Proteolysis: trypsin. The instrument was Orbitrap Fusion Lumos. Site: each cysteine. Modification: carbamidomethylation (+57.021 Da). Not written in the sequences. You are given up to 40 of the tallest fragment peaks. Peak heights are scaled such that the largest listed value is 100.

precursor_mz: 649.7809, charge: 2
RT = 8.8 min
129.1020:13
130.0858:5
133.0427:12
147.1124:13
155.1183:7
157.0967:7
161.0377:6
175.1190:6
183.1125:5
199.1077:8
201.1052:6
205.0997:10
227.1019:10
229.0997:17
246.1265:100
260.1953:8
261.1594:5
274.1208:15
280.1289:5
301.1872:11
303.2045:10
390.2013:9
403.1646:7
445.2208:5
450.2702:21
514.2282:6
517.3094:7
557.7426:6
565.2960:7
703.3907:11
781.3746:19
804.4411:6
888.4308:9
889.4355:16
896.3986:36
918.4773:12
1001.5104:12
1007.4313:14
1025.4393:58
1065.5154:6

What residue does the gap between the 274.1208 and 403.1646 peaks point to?
It works out to 129.0438, which fits glutamate (E) (residue mass 129.0426).

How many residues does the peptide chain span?
The peptide has 11 residues.

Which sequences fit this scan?
- CLEDSEDFGVK (very strong)

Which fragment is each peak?
129.1020 y1-H2O | 130.0858 y1-NH3 | 133.0427 a1 | 147.1124 y1 | 157.0967 GV internal | 246.1265 a2 | 274.1208 b2 | 303.2045 y3 | 403.1646 b3 | 450.2702 y4 | 565.2960 y5 | 781.3746 y7 | 896.3986 y8 | 1007.4313 y9-H2O | 1025.4393 y9

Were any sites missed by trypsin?
None were missed.

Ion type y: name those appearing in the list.
y1, y3, y4, y5, y7, y8 and y9.